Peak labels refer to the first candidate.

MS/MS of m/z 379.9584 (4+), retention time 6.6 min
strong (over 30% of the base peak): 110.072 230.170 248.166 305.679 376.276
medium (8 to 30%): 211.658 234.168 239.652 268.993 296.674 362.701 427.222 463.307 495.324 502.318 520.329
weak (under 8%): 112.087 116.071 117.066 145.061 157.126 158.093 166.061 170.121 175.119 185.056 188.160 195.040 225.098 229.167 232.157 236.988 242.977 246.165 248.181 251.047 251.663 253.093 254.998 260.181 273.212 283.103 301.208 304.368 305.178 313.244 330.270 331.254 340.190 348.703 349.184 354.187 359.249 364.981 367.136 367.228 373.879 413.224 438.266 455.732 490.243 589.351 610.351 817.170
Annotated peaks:
m/z 376.276: y1+
m/z 463.307: y2+
m/z 232.157: y2++
m/z 520.329: y3+
m/z 495.324: b2+
m/z 248.166: b2++
m/z 610.351: b3+
m/z 305.679: b3++
m/z 362.701: b4++
m/z 427.222: b5++
m/z 455.732: b6++
m/z 359.249: y1-NH3+
m/z 502.318: y3-H2O+
m/z 251.663: y3-H2O++
m/z 589.351: y4-H2O+
m/z 239.652: b2-NH3++
m/z 296.674: b3-H2O++
m/z 354.187: b4-NH3++
m/z 490.243: b7-H2O++
m/z 330.270: a1+
m/z 117.066: internal GS-CO
m/z 145.061: internal GS
m/z 225.098: internal HD-CO
m/z 253.093: internal HD
m/z 367.136: internal HDN
m/z 110.072: H immonium
m/z 230.170: tag ion
Sequence: K[TMT6plex]HDNEGSGSK[TMT6plex]
Probability correct: 50%
Could also be: [TMT6plex]-KHDNEGSGSK[TMT6plex] (45%)
The fragments leave the site open.
Source protein: X-ray repair cross-complementing protein 6 (XRCC6, P12956)
Protein positions: 544-553
Species: Homo sapiens
Precursor neutral mass: 1515.804 Da

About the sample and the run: The sample was taken from Homo sapiens. Protease: trypsin. The measurements used Q Exactive HF as the mass spectrometer and HCD for fragmentation.